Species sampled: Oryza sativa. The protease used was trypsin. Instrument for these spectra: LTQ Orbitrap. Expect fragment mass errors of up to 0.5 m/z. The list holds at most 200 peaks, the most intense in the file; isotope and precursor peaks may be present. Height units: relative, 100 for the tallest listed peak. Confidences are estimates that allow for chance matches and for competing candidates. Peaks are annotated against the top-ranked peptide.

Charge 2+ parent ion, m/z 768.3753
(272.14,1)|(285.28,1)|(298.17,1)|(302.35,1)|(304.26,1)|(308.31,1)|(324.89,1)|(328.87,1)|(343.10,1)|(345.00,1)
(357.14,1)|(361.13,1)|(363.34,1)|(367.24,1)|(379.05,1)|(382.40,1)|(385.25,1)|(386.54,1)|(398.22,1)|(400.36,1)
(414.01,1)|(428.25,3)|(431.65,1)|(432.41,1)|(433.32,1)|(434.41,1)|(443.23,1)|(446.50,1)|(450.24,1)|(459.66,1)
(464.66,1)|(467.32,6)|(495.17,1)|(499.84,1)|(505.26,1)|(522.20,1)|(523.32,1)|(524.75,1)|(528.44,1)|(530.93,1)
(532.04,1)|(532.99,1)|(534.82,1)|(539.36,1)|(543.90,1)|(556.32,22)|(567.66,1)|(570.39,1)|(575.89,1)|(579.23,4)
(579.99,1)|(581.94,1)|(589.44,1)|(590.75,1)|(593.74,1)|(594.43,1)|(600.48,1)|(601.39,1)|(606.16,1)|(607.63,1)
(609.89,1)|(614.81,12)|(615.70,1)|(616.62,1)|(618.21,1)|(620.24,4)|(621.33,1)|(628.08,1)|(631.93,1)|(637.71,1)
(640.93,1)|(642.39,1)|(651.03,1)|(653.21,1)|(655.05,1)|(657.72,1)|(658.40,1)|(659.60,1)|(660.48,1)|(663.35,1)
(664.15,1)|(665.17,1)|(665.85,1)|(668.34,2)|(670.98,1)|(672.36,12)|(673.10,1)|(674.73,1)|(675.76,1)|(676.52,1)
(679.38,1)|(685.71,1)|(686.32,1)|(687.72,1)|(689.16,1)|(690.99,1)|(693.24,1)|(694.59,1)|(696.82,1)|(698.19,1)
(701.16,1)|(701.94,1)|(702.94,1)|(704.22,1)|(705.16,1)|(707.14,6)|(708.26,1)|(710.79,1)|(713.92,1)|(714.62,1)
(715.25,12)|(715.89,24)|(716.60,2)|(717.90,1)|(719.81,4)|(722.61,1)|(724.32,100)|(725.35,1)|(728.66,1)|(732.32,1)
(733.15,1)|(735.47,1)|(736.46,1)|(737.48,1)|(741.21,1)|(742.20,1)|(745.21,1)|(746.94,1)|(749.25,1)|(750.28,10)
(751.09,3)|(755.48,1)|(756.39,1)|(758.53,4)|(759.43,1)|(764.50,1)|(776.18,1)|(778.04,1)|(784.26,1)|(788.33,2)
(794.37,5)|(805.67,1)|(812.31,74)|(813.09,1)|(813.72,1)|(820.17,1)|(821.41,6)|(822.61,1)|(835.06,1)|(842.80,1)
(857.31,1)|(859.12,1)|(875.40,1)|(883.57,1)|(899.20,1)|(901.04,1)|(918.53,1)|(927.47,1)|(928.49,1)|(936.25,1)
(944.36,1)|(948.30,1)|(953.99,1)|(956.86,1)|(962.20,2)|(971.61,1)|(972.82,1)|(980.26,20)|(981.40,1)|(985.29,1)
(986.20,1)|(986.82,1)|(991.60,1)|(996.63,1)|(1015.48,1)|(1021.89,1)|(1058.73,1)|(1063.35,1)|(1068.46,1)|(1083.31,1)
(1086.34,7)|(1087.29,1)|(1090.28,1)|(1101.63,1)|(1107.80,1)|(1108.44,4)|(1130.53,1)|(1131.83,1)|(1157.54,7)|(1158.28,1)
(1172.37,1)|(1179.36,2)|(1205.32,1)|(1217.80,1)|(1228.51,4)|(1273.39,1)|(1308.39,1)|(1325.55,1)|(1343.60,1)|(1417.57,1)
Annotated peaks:
* 715.25 = y8
* 812.31 = y9 +P
* 980.26 = y11 +PA
* 1108.44 = y12 +Q
* 428.25 = b4
* 556.32 = b5 +Q
* 724.32 = b7 +PA
* 821.41 = b8 +P
* 1157.54 = b12
* 579.23 = b12(2+)
* 1228.51 = b13 +A
* 614.81 = b13(2+)
* 672.36 = b14(2+) +D
* 715.89 = b15(2+) +S
* 794.37 = y9-18
* 707.14 = b7-17
* 708.26 = b7-17 iso1
* 725.35 = b7 iso1
* 981.40 = y11 iso1
Peptide call: RAEAQPAPPPAAADSS - confident
Modifications: none
Calculated monoisotopic mass: 1534.7376 Da
Matched intensity: 73%
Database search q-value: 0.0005
Protein: LIM-domain protein (Os03g0266100, A3AGD1)
Position in protein: 181-196